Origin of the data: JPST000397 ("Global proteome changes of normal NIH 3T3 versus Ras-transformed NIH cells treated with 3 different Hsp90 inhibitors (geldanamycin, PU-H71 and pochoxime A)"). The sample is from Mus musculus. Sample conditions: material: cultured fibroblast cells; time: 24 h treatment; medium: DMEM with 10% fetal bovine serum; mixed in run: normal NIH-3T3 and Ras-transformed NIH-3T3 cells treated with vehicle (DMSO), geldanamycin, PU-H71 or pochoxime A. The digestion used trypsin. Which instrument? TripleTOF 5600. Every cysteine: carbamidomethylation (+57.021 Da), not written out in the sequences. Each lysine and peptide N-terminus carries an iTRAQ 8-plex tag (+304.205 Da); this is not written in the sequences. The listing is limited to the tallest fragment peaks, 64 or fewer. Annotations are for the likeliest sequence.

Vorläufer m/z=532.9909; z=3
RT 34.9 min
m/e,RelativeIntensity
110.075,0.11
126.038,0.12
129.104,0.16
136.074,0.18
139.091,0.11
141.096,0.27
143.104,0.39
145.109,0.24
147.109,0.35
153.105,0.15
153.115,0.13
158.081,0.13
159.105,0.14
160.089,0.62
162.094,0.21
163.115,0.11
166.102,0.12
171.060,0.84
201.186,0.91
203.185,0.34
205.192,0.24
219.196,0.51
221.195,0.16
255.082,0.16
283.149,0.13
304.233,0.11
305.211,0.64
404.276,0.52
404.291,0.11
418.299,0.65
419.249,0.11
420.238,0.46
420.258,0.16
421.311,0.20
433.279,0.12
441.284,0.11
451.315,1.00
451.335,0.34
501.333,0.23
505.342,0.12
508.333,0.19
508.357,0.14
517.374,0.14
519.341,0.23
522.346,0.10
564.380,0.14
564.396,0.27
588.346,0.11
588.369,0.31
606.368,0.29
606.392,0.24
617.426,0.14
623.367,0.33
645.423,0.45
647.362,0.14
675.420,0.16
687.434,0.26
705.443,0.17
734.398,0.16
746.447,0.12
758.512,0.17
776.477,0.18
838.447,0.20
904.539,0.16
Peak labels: 451.315 -> y1, 564.396 -> y2, 418.299 -> b1, 519.341 -> b2, 606.368 -> b3, 705.443 -> b4, 776.477 -> b5, 904.539 -> b6, 675.420 -> y3-H2O, 501.333 -> b2-H2O, 588.369 -> b3-H2O, 687.434 -> b4-H2O, 305.211 -> tag ion
Sequences that fit:
  LTSVAQELK - high, 90%
Molecular formula: C57[13C]14H125N17[15N]2O21
Share of listed intensity explained: 28%
Bond coverage: 8 of 8
Organism: Mus musculus
Residues the ladder does not order: none